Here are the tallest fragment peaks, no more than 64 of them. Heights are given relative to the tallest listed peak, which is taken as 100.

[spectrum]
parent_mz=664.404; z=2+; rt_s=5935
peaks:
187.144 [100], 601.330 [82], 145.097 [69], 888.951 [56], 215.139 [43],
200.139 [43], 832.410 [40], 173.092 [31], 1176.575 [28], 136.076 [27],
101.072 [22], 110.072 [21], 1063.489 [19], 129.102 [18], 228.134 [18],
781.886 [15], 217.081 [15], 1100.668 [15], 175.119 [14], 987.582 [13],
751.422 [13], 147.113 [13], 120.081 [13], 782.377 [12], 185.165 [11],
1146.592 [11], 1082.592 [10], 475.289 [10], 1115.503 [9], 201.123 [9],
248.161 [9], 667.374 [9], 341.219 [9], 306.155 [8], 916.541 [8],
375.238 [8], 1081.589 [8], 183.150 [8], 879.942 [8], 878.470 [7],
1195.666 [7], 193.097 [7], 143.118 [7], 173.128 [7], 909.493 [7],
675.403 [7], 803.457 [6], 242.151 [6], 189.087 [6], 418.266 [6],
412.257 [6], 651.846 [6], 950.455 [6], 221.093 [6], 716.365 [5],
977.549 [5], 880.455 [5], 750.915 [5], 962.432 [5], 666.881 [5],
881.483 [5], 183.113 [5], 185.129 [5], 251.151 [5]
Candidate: NILALQSISLQK 90%
Monoisotopic mass: 1326.7871 Da
Intensity explained: 18%
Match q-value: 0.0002
Identified fragments:
147.11: y(1)
475.29: y(4)
675.40: y(6)
803.46: y(7)
916.54: y(8)
987.58: y(9)
1100.67: y(10)
228.13: b(2)
341.22: b(3)
412.26: b(4)
129.10: y(1)-H2O
200.14: a(2)
101.07: imm. Q

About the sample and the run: The digesting enzyme was trypsin. Fragmented by HCD.